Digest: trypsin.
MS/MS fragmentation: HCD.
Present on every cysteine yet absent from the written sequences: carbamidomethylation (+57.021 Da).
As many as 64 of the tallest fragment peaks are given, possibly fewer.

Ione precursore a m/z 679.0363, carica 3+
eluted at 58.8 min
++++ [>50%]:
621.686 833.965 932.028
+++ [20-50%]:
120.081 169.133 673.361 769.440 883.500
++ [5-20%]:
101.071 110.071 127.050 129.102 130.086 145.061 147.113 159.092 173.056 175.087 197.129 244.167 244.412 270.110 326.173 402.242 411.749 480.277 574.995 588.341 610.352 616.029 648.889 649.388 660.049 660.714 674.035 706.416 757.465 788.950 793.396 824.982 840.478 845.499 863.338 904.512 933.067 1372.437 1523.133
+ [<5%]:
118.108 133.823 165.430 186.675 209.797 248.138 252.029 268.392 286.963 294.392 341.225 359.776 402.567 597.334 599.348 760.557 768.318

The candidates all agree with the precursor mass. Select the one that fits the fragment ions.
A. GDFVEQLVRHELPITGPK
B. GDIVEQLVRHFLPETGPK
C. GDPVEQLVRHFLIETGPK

GDPVEQLVRHFLIETGPK, option C. b and y ion matches: 5 for A, 5 for B and 11 for C.

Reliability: 0.99
Assignments:
ion	m/z
y16+++	621.686
y14++	833.965
y16++	932.028
y15++	883.500
int(PV-CO)	169.133
imm(F)	120.081
y13++	769.440
p-NH3+++	673.361
b3+	270.110
b2+	173.056
int(PV)	197.129
imm(H)	110.071
a2+	145.061
y4+	402.242
y2+	244.167
y1-H2O+	129.102
imm(Q)	101.071
y1+	147.113
y8+	904.512
int(PVE)	326.173
y1-NH3+	130.086
y10++	599.348